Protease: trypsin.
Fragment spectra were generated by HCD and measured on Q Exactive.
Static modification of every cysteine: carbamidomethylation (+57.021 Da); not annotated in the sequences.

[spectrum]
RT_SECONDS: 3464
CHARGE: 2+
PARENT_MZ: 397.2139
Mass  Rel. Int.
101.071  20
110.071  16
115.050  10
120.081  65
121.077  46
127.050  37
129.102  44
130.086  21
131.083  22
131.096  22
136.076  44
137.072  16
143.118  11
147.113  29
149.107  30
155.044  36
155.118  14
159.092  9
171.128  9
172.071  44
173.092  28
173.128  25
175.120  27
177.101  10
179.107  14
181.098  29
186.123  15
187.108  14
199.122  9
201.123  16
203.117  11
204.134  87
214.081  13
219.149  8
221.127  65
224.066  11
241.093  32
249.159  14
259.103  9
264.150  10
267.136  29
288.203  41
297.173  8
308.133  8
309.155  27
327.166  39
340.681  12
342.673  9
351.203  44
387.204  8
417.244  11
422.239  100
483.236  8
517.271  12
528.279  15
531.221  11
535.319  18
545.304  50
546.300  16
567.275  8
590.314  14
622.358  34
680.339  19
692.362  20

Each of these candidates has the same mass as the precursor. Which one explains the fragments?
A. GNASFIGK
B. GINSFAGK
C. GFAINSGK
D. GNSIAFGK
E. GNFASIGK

D (GNSIAFGK).

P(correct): 0.99
Annotation:
120.08 → immonium F
129.10 → y1-H2O
130.09 → y1-NH3
147.11 → y1
155.04 → b2-NH3
172.07 → b2
186.12 → y2-H2O
187.11 → y2-NH3
204.13 → y2
241.09 → b3-H2O
259.10 → b3
351.20 → y3
422.24 → y4
535.32 → y5
622.36 → y6